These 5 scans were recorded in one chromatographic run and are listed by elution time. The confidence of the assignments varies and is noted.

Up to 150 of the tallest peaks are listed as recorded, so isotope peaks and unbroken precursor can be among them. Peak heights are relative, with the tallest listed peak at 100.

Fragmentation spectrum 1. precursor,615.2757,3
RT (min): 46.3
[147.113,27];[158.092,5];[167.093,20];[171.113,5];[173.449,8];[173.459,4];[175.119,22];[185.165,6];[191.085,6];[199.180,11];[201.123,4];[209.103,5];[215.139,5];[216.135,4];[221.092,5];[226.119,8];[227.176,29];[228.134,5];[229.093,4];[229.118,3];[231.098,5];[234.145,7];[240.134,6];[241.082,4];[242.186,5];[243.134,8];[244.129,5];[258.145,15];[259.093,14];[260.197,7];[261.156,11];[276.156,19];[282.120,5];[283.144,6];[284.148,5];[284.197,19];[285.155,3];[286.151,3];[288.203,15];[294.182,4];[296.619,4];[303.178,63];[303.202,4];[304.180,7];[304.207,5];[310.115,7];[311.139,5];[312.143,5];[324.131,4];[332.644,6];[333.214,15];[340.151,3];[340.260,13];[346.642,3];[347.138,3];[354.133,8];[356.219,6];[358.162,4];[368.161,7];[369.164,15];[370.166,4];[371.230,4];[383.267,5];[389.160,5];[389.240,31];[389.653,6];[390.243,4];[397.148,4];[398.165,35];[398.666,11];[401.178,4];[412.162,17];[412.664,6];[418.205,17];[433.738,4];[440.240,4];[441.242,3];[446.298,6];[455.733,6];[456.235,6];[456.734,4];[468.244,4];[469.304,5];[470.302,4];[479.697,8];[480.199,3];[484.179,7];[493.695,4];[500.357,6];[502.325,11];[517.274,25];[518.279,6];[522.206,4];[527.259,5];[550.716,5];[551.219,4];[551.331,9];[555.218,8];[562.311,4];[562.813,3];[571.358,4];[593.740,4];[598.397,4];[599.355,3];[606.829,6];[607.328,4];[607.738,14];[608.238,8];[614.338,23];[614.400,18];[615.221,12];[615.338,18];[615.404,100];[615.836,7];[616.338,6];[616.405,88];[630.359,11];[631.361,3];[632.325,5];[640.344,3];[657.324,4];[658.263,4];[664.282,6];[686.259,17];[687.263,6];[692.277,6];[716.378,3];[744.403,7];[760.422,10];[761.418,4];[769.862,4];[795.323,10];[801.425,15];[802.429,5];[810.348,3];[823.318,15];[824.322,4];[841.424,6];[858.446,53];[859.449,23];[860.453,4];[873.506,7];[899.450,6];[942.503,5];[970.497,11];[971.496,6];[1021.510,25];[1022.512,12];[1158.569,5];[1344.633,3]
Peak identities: y1-NH3 = 158.092; y1 = 175.119; a2 = 191.085; int. GGN = 229.093; int. GNL = 285.155; y3-NH3 = 286.151; y3 = 303.178; y3 13C = 304.180; int. DAH = 324.131; int. SH[Carbamidomethyl]D = 397.148; y4-NH3 = 401.178; b7^2+ = 412.162; b7^2+ 13C = 412.664; y4 = 418.205; int. SSH[Carbamidomethyl]D = 484.179; b8^2+ = 493.695; y5 = 517.274; y5 13C = 518.279; b9^2+ = 522.206; b10^2+ = 550.716; b10^2+ 13C = 551.219; b11^2+ = 607.738; b11^2+ 13C = 608.238; y6 = 630.359; y6 13C = 631.361; a6 = 658.263; b12^2+ = 664.282; b6 = 686.259; b6 13C = 687.263; y7 = 744.403; y14^2+ = 769.862; a7 = 795.323; y8 = 801.425; y8 13C = 802.429; b7 = 823.318; b7 13C = 824.322; y9-NH3 = 841.424; y9 = 858.446; y9 13C = 859.449; y9 13C2 = 860.453; y10 = 1021.510; y10 13C = 1022.512; y11 = 1158.569; y13 = 1344.633
Interpretation: MSSH[Carbamidomethyl]DAHYGGNLVDGAR
Match confidence: likely

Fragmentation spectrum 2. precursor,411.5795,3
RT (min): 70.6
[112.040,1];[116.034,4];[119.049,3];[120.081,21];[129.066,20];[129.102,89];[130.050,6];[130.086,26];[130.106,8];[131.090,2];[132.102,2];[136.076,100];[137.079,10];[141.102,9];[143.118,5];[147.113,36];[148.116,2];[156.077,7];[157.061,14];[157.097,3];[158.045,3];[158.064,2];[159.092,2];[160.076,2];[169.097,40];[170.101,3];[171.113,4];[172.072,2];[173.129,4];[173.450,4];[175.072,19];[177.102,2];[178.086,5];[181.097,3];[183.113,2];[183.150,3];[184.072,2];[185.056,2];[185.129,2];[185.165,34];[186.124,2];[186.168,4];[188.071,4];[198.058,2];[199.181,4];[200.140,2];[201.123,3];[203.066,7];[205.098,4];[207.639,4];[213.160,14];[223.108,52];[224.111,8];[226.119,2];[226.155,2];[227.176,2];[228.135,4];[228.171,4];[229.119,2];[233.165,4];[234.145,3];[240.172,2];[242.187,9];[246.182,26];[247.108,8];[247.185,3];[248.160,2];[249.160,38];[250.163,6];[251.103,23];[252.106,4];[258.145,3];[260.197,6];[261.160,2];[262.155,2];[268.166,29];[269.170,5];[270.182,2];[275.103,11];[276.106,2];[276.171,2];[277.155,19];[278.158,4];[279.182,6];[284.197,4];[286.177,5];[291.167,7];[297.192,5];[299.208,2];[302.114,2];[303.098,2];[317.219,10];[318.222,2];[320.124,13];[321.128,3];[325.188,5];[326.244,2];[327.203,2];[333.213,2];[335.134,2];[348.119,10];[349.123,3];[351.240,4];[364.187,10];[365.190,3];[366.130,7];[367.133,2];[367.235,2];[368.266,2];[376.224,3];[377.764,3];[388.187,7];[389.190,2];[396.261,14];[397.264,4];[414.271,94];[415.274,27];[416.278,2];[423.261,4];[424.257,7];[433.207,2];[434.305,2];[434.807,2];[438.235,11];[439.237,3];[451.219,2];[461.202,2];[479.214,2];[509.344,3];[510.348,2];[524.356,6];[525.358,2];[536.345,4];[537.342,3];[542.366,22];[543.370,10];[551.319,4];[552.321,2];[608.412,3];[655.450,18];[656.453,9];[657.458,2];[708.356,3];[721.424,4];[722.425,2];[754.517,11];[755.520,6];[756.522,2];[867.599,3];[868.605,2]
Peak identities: y1-H2O = 129.102; y1-NH3 = 130.086; y1-H2O 13C = 130.106; y1-NH3 13C = 131.090; imm. Y = 136.076; imm. Y 13C = 137.079; y1 = 147.113; y1 13C = 148.116; a2 = 175.072; b2-H2O = 185.056; b2 = 203.066; y4^2+ = 207.639; y2-H2O = 228.171; y2 = 246.182; y2 13C = 247.185; int. PAV = 268.166; int. PAV 13C = 269.170; int. KPA = 297.192; y3-H2O = 299.208; y3 = 317.219; y3 13C = 318.222; int. LVI = 326.244; b3-H2O = 348.119; b3-H2O 13C = 349.123; int. SYL = 364.187; int. SYL 13C = 365.190; b3 = 366.130; b3 13C = 367.133; int. YLV = 376.224; y7^2+ = 377.764; y4-H2O = 396.261; y4-H2O 13C = 397.264; y4 = 414.271; y4 13C = 415.274; y4 13C2 = 416.278; y8^2+ = 434.305; y8^2+ 13C = 434.807; a4 = 451.219; b4-H2O = 461.202; b4 = 479.214; y5 = 542.366; y5 13C = 543.370; y6 = 655.450; y6 13C = 656.453; y6 13C2 = 657.458; y7 = 754.517; y7 13C = 755.520; y7 13C2 = 756.522; y8 = 867.599; y8 13C = 868.605
Interpretation: N[Deamidated]SYLVIKPAVK
Match confidence: confident
Molecular formula: C58H97N13O16; Bonds covered: 9 of 10

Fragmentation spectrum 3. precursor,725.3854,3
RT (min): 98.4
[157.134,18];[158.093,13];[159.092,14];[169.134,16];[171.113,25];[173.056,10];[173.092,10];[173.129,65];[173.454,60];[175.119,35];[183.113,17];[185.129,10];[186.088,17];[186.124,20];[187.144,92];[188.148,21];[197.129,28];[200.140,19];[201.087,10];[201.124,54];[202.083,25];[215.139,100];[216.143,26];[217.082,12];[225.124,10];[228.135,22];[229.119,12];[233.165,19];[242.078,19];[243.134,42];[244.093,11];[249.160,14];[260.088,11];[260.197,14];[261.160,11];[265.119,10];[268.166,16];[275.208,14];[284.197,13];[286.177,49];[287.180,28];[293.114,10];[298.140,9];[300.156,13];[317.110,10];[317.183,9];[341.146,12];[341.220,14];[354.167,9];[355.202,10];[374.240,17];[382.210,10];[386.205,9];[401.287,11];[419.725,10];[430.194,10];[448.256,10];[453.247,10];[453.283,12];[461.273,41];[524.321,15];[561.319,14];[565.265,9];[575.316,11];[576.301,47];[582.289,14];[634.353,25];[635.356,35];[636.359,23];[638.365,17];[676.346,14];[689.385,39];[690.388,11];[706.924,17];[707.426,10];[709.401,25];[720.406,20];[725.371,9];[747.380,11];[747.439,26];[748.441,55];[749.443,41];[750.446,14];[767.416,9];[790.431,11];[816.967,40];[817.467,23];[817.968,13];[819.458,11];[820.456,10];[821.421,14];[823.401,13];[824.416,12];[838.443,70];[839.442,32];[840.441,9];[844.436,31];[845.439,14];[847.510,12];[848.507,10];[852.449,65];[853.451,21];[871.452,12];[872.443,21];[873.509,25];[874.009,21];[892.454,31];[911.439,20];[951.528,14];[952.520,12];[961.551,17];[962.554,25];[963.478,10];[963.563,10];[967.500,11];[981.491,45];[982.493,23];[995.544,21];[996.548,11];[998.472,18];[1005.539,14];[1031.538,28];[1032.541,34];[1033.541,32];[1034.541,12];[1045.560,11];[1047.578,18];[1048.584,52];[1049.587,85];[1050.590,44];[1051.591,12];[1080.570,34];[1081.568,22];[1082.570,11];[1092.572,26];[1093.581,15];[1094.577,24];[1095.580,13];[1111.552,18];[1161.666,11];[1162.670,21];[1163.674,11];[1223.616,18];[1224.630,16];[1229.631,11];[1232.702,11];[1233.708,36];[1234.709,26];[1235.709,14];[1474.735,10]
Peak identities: y2 = 260.197; int. PVA = 268.166; int. N[Deamidated]SN = 317.110; b8^2+ = 355.202; y3 = 374.240; int. PVAN = 382.210; b9^2+ = 419.725; int. LN[Deamidated]SN = 430.194; int. PVANA = 453.247; b5 = 453.283; y4 = 461.273; b6 = 524.321; y5 = 576.301; int. PVANAE = 582.289; b7 = 638.365; y6 = 689.385; y6 13C = 690.388; b8 = 709.401; b9-NH3 = 821.421; b9 = 838.443; b9 13C = 839.442; b9 13C2 = 840.441; y7 = 852.449; y7 13C = 853.451; b10 = 951.528; y8-H2O = 963.478; y8 = 981.491; y8 13C = 982.493; b11 = 1080.570; b11 13C = 1081.568; b11 13C2 = 1082.570; y9 = 1094.577; y9 13C = 1095.580; y10 = 1223.616
Interpretation: AGKPVANAEIEIEYLN[Deamidated]SNIK
Match confidence: confident
Molecular formula: C96H156N24O33; Bonds covered: 14 of 19

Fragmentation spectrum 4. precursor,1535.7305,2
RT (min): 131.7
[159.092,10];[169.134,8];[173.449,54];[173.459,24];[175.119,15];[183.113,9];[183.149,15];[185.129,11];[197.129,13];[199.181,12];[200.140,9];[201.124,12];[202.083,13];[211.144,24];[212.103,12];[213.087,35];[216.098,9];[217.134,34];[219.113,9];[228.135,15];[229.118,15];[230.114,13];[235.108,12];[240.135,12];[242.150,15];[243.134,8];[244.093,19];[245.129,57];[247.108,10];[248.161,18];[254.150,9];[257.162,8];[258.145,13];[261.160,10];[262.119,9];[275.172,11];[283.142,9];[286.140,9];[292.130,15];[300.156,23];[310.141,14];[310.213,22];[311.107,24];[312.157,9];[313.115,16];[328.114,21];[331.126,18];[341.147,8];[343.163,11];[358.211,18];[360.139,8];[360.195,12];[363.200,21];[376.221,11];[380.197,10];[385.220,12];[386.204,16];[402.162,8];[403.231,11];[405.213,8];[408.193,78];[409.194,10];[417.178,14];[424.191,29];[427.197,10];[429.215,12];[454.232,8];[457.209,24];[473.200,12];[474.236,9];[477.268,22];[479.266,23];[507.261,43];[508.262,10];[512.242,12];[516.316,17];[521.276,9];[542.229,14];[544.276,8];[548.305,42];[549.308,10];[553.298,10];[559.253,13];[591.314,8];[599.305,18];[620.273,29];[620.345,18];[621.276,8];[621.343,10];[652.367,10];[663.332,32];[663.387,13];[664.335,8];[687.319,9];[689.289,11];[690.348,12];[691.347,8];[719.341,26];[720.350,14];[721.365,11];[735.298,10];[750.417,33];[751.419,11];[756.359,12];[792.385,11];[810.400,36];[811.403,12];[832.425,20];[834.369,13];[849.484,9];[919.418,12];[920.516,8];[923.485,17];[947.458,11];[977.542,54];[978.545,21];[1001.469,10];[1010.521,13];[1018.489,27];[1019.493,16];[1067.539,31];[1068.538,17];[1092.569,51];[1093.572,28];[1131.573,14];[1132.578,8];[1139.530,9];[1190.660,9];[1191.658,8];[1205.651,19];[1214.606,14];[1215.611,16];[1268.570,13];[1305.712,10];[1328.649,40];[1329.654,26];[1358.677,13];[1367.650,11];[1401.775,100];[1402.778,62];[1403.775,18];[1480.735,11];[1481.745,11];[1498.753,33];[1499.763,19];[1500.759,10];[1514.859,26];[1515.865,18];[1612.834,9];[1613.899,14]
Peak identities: y1 = 175.119; b2-CH4SO = 247.108; b2 = 311.107; b3-CH4SO = 360.195; y3 = 363.200; b3 = 424.191; y5 = 591.314; y10 = 1139.530; y11 = 1268.570; y12 = 1367.650; y13 = 1480.735; y13 13C = 1481.745
Interpretation: M[Oxidation]YLAGYYPGVTIEDIVENTGFEIDTSR isolated at M+1
Match confidence: possible

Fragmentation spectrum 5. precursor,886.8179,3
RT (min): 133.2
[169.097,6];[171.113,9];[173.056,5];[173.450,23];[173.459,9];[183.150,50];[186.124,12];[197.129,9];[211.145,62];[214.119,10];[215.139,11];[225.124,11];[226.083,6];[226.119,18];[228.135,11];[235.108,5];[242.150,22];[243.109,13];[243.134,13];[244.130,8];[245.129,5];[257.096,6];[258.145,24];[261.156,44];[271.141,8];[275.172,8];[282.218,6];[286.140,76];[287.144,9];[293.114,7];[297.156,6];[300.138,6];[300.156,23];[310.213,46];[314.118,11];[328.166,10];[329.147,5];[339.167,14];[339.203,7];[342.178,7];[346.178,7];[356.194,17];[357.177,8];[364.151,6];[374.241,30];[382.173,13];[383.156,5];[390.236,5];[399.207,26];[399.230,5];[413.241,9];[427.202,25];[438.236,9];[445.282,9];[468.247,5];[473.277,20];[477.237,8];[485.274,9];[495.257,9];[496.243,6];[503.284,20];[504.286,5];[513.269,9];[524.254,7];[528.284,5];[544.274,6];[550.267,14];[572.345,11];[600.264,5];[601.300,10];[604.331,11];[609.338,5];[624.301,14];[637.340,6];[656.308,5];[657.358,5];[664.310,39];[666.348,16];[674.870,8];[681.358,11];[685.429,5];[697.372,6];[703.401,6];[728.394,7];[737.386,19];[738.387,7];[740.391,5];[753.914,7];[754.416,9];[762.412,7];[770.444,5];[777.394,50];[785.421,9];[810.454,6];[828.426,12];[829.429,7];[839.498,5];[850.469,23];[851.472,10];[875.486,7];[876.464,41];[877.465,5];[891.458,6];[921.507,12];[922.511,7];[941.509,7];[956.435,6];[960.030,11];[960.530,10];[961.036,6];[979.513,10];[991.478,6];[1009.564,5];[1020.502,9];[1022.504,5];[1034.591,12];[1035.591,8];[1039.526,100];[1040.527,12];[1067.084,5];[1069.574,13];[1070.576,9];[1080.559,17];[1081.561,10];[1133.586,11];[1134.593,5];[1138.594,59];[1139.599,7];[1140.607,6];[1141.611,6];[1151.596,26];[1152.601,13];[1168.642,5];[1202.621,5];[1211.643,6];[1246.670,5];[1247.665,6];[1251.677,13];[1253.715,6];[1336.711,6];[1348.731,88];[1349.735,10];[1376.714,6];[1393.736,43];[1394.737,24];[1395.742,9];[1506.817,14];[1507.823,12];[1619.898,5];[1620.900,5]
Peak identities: b2 = 173.056; y2-NH3 = 244.130; a3 = 258.145; y2 = 261.156; int. NVG = 271.141; b3 = 286.140; b3 13C = 287.144; int. GLE = 300.156; int. EIN-H2O = 339.167; int. QNV = 342.178; int. LQN = 356.194; int. EIN = 357.177; int. AYE = 364.151; y3 = 374.241; int. GLEL = 413.241; int. ELAY = 477.237; y4-H2O = 485.274; y4 = 503.284; y4 13C = 504.286; b6-NH3 = 624.301; y5 = 666.348; y12^2+ = 697.372; y6 = 737.386; y6 13C = 738.387; b7 = 740.391; y13^2+ = 753.914; y13^2+ 13C = 754.416; y14^2+ = 810.454; y7 = 850.469; y7 13C = 851.472; y17^2+ = 960.030; y17^2+ 13C = 960.530; y17^2+ 13C2 = 961.036; y8 = 979.513; y18^2+ = 1009.564; b20-H2O^2+ = 1069.574; y9 = 1080.559; y9 13C = 1081.561; y10-H2O = 1133.586; y10-H2O 13C = 1134.593; y10 = 1151.596; y10 13C = 1152.601; b23-H2O^2+ = 1247.665; y11 = 1336.711; y12-NH3 = 1376.714; y12 = 1393.736; y12 13C = 1394.737; y12 13C2 = 1395.742; y13 = 1506.817; y13 13C = 1507.823; y14 = 1619.898; y14 13C = 1620.900
Interpretation: DGILQNVGLELLGK[Carbamidomethyl]ATELAYEINK
Match confidence: probable
Molecular formula: C118H196N30O39; Bonds covered: 17 of 23

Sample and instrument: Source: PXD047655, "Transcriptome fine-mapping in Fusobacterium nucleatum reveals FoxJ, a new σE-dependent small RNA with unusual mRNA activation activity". Sample species: Fusobacterium nucleatum subsp. nucleatum ATCC 23726. Sample conditions: strain: ATCC 23726; material: cells; genome: NZ_CP028109.1. Proteins were proteolysed with trypsin. Instrument: Orbitrap Fusion (fragmentation by HCD).